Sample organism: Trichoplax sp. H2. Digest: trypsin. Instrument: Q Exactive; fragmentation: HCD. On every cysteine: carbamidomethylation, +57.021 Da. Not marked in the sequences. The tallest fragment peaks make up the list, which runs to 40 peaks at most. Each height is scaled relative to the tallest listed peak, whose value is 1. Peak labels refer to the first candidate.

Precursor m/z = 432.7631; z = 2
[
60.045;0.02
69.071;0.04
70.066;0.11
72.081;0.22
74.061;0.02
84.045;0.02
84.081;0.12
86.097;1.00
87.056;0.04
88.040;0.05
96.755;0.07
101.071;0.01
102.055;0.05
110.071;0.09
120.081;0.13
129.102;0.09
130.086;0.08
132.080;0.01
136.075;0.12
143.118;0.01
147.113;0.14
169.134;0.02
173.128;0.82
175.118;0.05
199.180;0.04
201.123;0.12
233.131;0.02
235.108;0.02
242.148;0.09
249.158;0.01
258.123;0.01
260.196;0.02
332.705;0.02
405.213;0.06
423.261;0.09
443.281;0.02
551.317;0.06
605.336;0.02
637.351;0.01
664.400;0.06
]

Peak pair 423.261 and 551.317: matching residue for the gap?
The step is 128.056; glutamine (Q) has residue mass 128.059 and matches it.

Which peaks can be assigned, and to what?
- 60.045: a1
- 84.045: imm. Q-NH3
- 84.081: imm. K-NH3
- 86.097: imm. L/I
- 101.071: imm. Q
- 129.102: y1-H2O
- 130.086: y1-NH3
- 136.075: imm. Y
- 147.113: y1
- 173.128: a2
- 201.123: b2
- 242.148: internal-IQ
- 260.196: y2
- 332.705: y5^2
- 405.213: internal-IQY
- 423.261: y3
- 551.317: y4
- 605.336: b5
- 664.400: y5

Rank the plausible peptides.
SLIQYIK
Estimated probability: 98%
Other contenders: none

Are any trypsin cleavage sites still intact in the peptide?
No, none.